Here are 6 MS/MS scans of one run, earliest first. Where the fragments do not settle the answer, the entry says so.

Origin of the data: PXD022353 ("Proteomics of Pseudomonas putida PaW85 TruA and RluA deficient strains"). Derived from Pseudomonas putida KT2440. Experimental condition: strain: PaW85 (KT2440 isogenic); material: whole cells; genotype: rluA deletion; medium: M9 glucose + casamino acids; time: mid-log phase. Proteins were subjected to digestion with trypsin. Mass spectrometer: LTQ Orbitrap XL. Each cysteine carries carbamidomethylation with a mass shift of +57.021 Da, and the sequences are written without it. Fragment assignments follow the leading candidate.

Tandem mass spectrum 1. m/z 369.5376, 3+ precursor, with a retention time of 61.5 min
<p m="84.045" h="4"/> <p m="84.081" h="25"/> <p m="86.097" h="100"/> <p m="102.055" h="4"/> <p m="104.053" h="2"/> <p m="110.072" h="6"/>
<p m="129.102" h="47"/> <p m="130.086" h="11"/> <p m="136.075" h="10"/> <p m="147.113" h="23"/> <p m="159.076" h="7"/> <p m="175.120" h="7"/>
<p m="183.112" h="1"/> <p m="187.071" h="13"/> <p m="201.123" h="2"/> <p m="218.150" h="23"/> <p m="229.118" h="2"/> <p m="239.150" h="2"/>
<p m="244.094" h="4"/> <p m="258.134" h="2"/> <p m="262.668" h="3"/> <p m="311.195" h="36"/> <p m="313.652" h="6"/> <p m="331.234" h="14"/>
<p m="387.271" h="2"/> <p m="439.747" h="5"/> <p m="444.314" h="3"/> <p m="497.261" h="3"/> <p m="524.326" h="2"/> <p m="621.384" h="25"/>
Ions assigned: [(84.05, "imm. E-18"), (86.10, "imm. L/I"), (102.06, "imm. E"), (110.07, "imm. H"), (159.08, "internal DA-28"), (175.12, "y(1)"), (187.07, "internal DA"), (201.12, "a(2)"), (229.12, "b(2)"), (244.09, "internal DAG"), (262.67, "y(4)^2"), (311.20, "y(5)^2"), (387.27, "y(3)"), (439.75, "y(8)^2"), (497.26, "y(9)^2"), (524.33, "y(4)"), (621.38, "y(5)")]
Proposed peptides:
1. LDAGEPHVIR	secure
Mods: none; Calculated mass: 1105.5880 Da; Bonds covered: 6 of 9; Protein: Glutamate--tRNA ligase (gltX, Q88LF6); Position in protein: 146-155; Organism: Pseudomonas putida; Precursor neutral mass: 1105.591 Da; Residues the ladder does not order: A3-E5, V8-I9

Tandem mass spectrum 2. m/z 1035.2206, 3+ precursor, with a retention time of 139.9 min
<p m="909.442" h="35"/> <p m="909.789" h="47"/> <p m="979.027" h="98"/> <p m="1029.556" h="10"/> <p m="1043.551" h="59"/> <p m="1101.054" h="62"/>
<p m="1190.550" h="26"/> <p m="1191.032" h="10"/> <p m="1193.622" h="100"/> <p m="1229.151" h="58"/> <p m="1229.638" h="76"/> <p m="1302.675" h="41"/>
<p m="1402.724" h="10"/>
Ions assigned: [(979.03, "y(20)^2"), (1029.56, "precursor-17^3"), (1043.55, "y(21)^2"), (1101.05, "y(22)^2"), (1193.62, "y(24)^2"), (1229.15, "y(25)^2"), (1302.68, "y(26)^2"), (1402.72, "y(28)^2")]
Proposed peptides:
1. SLVSLFAGKDEPAAAPVAPAAEKPAAERSPR	uncertain
Precursor neutral mass: 3102.640 Da

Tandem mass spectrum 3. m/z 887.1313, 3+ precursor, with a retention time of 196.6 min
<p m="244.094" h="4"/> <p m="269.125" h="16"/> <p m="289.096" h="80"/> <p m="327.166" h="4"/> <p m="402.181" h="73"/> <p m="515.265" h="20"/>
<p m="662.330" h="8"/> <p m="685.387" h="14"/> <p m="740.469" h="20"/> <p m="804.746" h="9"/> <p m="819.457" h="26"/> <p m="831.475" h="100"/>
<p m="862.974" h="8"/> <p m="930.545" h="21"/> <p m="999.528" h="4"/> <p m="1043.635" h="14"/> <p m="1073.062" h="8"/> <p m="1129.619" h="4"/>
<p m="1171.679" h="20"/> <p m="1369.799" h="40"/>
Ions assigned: [(269.13, "internal PGN"), (289.10, "b(2)"), (327.17, "internal PTGA"), (402.18, "b(3)"), (515.27, "b(4)"), (662.33, "b(5)"), (819.46, "y(16)^2"), (831.48, "y(7)"), (862.97, "y(17)^2"), (930.55, "y(8)"), (999.53, "y(19)^2"), (1043.64, "y(9)"), (1073.06, "y(20)^2"), (1171.68, "y(11)"), (1369.80, "y(13)")]
Proposed peptides:
1. CQILFLCSPGNPTGALVPMNTLKK	probable
Mods: only the fixed ones; Calculated mass: 2658.3696 Da; Bonds covered: 11 of 23; Protein: N-succinyl-L,L-diaminopimelate aminotransferase alternative (dapC, Q88MI3); Position in protein: 168-191; Organism: Pseudomonas putida; Precursor neutral mass: 2658.372 Da; Residues the ladder does not order: C1-Q2, L6-C7, P9-N11, P12-T13, G14-A15, P18-K24

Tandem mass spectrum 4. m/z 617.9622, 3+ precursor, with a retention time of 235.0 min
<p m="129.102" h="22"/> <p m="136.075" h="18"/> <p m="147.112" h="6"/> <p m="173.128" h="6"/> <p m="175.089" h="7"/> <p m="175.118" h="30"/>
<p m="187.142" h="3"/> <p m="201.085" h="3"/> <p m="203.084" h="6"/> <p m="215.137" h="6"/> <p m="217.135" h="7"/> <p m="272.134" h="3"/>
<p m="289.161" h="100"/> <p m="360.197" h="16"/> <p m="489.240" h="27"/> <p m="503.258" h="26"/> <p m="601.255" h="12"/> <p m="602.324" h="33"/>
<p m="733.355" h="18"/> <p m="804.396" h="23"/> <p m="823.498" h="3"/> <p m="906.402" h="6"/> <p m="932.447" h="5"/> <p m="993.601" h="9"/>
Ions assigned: [(175.09, "a(2)"), (175.12, "y(1)"), (201.09, "internal AE"), (203.08, "b(2)"), (272.13, "y(2)-17"), (289.16, "y(2)"), (360.20, "y(3)"), (489.24, "y(4)"), (602.32, "y(5)"), (733.36, "y(6)"), (804.40, "y(7)"), (932.45, "y(8)")]
Proposed peptides:
1. AMFGLAEEAQAMLEANR	secure
Mods: none; Calculated mass: 1850.8655 Da; Bonds covered: 9 of 16; Protein: LysR family transcriptional regulator (PP_2210, Q88KS9); Position in protein: 70-86; Organism: Pseudomonas putida; Precursor neutral mass: 1850.865 Da; Residues the ladder does not order: A1-M2, F3-A9

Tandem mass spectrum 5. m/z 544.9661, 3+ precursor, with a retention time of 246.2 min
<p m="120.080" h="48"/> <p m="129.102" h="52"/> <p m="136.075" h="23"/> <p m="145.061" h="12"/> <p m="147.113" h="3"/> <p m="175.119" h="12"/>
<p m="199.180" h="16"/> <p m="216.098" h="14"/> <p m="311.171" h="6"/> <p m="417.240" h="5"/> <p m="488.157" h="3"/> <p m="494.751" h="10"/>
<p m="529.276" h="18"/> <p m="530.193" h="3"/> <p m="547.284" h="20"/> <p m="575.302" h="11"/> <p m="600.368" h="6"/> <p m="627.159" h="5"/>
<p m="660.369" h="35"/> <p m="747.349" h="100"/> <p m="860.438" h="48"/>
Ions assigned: [(120.08, "imm. F"), (129.10, "y(1)-18"), (145.06, "b(2)"), (147.11, "y(1)"), (216.10, "b(3)"), (311.17, "b(4)-18"), (529.28, "b(6)-18"), (547.28, "b(6)"), (575.30, "y(5)"), (660.37, "b(7)"), (747.35, "y(7)"), (860.44, "y(8)")]
Proposed peptides:
1. SGALFALILGDDELAK	secure
Mods: none; Calculated mass: 1631.8770 Da; Bonds covered: 8 of 15; Protein: Histidine--tRNA ligase (hisS, Q88PJ6); Position in protein: 381-396; Organism: Pseudomonas putida; Precursor neutral mass: 1631.876 Da; Residues the ladder does not order: S1-G2, L4-A6, G10-D11, D12-A15

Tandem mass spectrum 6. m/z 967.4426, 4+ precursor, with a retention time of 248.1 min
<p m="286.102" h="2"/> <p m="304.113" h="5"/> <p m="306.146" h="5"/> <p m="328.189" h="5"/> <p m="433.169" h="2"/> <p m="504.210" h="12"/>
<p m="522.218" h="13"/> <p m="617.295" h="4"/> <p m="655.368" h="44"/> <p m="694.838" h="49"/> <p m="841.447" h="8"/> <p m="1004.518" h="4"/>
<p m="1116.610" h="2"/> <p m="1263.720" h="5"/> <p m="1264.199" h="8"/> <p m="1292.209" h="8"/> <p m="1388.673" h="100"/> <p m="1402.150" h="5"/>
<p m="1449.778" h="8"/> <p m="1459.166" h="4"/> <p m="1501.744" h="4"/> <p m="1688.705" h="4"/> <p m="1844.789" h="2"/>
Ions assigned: [(286.10, "b(3)-18"), (304.11, "b(3)"), (306.15, "internal SFA"), (328.19, "y(5)^2"), (433.17, "b(4)-18"), (504.21, "b(5)-18"), (522.22, "b(5)"), (617.30, "b(6)-18"), (655.37, "y(5)"), (694.84, "y(11)^2"), (841.45, "y(6)"), (1004.52, "y(7)"), (1388.67, "y(11)"), (1501.74, "y(12)")]
Proposed peptides:
1. TDSFALGVCNGCQMMSNLHELIPGTEYWPHFVR	uncertain
Precursor neutral mass: 3865.741 Da